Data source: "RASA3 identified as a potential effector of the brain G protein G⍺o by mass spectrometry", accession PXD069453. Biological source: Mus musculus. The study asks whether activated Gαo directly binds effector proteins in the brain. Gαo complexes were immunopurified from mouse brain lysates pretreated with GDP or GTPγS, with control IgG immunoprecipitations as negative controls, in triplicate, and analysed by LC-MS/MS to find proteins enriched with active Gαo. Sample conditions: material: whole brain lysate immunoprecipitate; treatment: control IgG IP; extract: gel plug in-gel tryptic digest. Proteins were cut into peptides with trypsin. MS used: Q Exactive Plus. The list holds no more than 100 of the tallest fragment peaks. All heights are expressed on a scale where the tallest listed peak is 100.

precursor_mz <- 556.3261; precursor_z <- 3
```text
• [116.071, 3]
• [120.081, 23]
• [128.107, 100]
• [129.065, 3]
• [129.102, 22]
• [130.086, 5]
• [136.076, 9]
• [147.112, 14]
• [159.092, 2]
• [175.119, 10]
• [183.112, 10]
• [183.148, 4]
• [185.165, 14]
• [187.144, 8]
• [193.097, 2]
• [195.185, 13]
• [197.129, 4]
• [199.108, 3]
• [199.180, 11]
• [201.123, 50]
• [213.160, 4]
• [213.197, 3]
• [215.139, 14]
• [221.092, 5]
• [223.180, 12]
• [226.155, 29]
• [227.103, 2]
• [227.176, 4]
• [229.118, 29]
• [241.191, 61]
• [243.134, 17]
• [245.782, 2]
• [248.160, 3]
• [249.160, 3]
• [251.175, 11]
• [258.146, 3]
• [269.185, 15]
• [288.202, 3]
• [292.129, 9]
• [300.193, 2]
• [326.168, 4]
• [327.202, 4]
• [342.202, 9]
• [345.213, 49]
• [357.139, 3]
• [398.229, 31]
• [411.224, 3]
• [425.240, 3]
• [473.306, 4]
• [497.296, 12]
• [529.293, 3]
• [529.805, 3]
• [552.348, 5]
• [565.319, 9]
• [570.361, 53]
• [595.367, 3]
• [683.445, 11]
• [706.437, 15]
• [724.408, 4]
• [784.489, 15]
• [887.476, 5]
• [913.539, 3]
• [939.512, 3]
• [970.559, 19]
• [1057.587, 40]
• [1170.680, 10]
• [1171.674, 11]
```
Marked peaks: 147.112 -> y1 +K, 248.160 -> y2 +T, 345.213 -> y3 +P, 473.306 -> y4 +K, 570.361 -> y5 +P, 683.445 -> y6 +L, 784.489 -> y7 +T, 913.539 -> y8 +E, 970.559 -> y9 +G, 1057.587 -> y10 +S, 529.293 -> y10++, 1170.680 -> y11 +L, 269.185 -> b2 +(+42.01)-LL, 398.229 -> b3 +E, 497.296 -> b4 +V, 129.102 -> y1-H2O, 130.086 -> y1-NH3, 116.071 -> y2-NH3++, 327.202 -> y3-H2O, 552.348 -> y5-H2O, 251.175 -> b2-H2O, 128.107 -> a1, 241.191 -> a2, 183.112 -> internal LS-H2O, 185.165 -> internal VL-CO, 187.144 -> internal TL-CO, 197.129 -> internal TL-H2O, 199.108 -> internal PT, 201.123 -> internal LS, 213.160 -> internal VL, 215.139 -> internal TL, 226.155 -> internal PK, 229.118 -> internal EV, 243.134 -> internal LE, 258.146 -> internal LSG, 300.193 -> internal VLS, 342.202 -> internal LEV, 1171.674 -> y11 13C
Best candidate: (+42.01)-LLEVLSGETLPKPTK
Estimated confidence: 0.80
Competing matches: other, 0.20